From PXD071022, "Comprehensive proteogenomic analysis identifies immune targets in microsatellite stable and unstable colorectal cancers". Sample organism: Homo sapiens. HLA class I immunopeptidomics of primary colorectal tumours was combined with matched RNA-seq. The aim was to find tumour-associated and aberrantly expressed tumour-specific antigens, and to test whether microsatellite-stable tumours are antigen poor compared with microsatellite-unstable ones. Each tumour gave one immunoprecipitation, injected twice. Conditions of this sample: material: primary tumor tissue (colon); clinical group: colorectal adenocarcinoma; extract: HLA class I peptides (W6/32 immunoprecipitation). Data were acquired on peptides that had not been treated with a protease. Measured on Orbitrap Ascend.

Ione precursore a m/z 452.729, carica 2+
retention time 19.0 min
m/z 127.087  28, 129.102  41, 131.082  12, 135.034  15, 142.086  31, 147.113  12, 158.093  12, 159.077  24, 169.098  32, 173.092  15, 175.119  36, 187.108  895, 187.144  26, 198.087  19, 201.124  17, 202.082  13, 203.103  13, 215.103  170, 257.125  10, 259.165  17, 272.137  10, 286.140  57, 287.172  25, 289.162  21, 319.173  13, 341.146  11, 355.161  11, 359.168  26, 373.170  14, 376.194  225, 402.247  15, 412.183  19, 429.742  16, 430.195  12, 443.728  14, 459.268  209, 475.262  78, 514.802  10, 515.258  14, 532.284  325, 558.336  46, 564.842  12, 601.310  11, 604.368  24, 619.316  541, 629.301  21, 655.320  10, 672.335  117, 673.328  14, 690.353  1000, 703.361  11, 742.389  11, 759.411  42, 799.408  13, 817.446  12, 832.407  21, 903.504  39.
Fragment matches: 619.316: y6; 532.284: y5; 475.262: y4; 286.140: b3; 129.102: a2; 175.119: y1; 412.183: b5-H2O; 443.728: precursor-H2O++; 373.170: b4; 515.258: y5-NH3; 202.082: internal SGG; 158.093: y1-NH3; 430.195: b5; 601.310: y6-H2O; 355.161: b4-H2O; 272.137: y2-H2O
Candidates:
1) GVESGGKDR 0.85
Mods: none
Elemental formula: C35H61N13O15
Theoretical neutral mass: 903.4410 Da
Matched intensity: 27%
Stretches of unproven order: G1-E3, G6-D8